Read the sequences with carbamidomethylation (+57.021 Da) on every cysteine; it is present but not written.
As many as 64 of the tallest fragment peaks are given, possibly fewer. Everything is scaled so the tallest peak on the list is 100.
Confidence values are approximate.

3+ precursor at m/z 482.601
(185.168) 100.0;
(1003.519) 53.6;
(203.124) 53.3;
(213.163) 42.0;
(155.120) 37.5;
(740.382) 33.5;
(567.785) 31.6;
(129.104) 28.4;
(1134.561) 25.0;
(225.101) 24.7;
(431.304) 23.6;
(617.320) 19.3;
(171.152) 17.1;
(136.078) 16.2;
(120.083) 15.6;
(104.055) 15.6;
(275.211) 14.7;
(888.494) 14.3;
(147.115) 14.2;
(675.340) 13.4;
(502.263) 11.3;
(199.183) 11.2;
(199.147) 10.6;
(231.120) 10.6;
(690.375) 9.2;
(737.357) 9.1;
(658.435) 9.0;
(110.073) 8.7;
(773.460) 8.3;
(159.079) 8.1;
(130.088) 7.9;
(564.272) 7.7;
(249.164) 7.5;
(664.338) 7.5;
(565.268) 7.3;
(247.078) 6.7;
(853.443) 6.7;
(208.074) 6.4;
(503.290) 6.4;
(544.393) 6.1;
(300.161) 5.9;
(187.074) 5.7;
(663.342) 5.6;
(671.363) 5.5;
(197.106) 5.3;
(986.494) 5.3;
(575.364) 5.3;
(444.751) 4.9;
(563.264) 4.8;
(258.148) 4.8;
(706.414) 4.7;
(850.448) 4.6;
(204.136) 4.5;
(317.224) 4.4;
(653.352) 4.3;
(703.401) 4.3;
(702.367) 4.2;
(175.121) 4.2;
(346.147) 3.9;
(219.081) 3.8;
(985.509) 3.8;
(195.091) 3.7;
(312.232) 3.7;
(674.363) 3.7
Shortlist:
  IVVMDDDNIGVKK	confident, 99%
Modifications: none
Elemental formula: C62H108N16O21S
Intensity explained: 63%
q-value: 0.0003
Protein match: Glycosyltransferase (CKN69_00195, A0A7Z8G679)
Location: 60-72
Protein's organism: Carnobacterium divergens
Measured neutral mass: 1444.781 Da
Order not shown by the fragments: I1-V2, G10-V11
What each peak is:
imm(M): 104.055
y1-H2O: 129.104
y1-NH3: 130.088
y1: 147.115
internal VV-CO: 171.152
a2: 185.168
internal VV: 199.147
internal VM-CO: 203.124
b2: 213.163
internal MD-CO: 219.081
internal VM: 231.120
internal MD: 247.078
y2: 275.211
b3: 312.232
internal VMD: 346.147
y4: 431.304
y8²⁺: 444.751
y9²⁺: 502.263
y5: 544.393
y10²⁺: 567.785
y11²⁺: 617.320
y6: 658.435
y7: 773.460
y8: 888.494
y9-H2O: 985.509
y9-NH3: 986.494
y9: 1003.519
y10: 1134.561

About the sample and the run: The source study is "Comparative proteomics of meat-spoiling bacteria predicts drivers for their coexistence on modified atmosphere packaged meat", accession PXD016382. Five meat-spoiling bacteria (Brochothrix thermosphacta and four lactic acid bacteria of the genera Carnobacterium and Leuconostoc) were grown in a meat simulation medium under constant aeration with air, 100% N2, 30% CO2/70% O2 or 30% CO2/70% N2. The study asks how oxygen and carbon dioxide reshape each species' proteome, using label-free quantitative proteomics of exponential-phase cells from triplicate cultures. The proteins had been digested by trypsin. Measured on Q Exactive HF-X (HCD).